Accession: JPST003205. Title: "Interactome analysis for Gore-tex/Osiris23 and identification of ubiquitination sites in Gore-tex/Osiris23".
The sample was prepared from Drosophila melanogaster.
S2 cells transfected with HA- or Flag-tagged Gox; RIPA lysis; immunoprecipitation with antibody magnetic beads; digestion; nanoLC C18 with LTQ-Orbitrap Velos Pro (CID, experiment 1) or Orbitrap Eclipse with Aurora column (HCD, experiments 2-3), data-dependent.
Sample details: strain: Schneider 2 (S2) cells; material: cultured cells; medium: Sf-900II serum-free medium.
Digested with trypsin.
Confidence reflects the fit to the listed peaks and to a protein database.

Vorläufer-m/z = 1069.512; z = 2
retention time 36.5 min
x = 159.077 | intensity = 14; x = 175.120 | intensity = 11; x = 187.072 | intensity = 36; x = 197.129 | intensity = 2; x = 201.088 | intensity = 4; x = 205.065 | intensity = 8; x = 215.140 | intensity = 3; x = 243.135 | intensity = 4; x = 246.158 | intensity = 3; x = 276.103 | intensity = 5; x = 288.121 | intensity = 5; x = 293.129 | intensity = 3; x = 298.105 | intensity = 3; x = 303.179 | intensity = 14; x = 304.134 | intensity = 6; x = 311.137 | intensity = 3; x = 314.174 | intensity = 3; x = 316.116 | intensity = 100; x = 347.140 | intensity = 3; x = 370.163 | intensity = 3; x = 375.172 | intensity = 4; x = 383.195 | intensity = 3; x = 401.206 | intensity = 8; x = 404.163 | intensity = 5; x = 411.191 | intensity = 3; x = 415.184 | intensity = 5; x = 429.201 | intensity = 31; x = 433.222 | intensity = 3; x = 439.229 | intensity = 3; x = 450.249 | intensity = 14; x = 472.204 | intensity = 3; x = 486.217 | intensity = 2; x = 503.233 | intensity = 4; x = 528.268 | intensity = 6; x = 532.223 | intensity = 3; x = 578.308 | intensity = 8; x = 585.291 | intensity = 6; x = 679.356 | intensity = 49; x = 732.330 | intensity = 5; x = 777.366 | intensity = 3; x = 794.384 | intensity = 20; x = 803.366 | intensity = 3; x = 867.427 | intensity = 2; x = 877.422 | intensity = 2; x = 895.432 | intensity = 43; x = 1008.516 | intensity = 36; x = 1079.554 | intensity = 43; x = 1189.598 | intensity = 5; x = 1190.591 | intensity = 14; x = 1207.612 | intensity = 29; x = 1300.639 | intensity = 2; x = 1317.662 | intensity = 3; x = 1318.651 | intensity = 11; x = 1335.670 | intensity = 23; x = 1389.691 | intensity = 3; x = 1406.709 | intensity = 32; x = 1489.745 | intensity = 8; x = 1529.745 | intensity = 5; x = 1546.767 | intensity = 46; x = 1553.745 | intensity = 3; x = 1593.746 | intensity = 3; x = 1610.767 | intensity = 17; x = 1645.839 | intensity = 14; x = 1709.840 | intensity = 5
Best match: DAEIVGM(ox)AQQALTDTQFGAR
P(correct): 0.99
Alternatives: n/a
PTMs: oxidation on M7
Share of listed intensity explained: 95%
Measured neutral mass: 2137.009 Da
Matched peaks: {"b3": 316.12, "y6": 679.36, "y15-CH4SO": 1546.77, "y8": 895.43, "y10": 1079.55, "y9": 1008.52, "b2": 187.07, "y13": 1406.71, "b4": 429.20, "y11": 1207.61, "y12": 1335.67, "y7": 794.38, "y15": 1610.77, "y3": 303.18, "y11-NH3": 1190.59, "y4": 450.25, "y16-CH4SO": 1645.84, "a2": 159.08, "y12-NH3": 1318.65, "y1": 175.12, "y5": 578.31, "y14-CH4SO": 1489.75, "a4": 401.21, "internal GM(ox)": 205.07, "b5": 528.27, "b6": 585.29, "internal VGM(ox)": 304.13, "internal GM(ox)A": 276.10, "y11-H2O": 1189.60, "a3": 288.12, "internal GM(ox)AQ": 404.16, "y16": 1709.84, "b7": 732.33, "internal EI": 243.14, "internal AE": 201.09, "internal VGM(ox)A": 375.17, "internal AEI": 314.17, "y12-H2O": 1317.66, "y13-NH3": 1389.69, "b8": 803.37, "internal LT": 215.14, "y2": 246.16, "y14": 1553.75, "y4-NH3": 433.22, "b4-H2O": 411.19, "b3-H2O": 298.11, "internal M(ox)AQ": 347.14, "y15-NH3": 1593.75, "internal LT-H2O": 197.13, "b9-CH4SO": 867.43, "y8-H2O": 877.42}